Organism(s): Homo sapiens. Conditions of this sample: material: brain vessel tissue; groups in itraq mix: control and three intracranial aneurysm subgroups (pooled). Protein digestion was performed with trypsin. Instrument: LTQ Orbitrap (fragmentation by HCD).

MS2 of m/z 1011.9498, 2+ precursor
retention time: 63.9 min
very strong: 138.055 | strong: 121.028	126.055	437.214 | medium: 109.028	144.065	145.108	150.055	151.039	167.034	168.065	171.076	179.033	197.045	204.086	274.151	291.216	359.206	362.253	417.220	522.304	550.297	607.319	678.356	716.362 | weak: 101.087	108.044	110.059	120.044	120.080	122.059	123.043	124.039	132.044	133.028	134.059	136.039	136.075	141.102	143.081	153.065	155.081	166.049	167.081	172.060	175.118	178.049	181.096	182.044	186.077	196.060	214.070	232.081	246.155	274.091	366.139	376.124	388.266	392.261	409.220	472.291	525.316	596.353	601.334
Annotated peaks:
ion	m/z
imm(F)	120.08
imm(Y)	136.08
tag ion	145.11
y1	175.12
a1	246.16
b1	274.15
a2	409.22
y4	417.22
b2	437.21
a3	522.30
b3	550.30
b4	607.32
b5	678.36
Sequence: [+144.1021]-EYLGAIC[+57.0215]SC[+57.0215]TC[+57.0215]FGGQR (90%)
Modifications: an iTRAQ 4-plex tag on the N-terminus, carbamidomethylation on C7, carbamidomethylation on C9 and carbamidomethylation on C11; Theoretical neutral mass: 2021.8879 Da; Precursor mass error: -1.4 ppm; Backbone bonds with an ion: 7 of 15; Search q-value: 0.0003; Species: Homo sapiens; Order not fixed by the main ion series: I6-F12, G13-Q15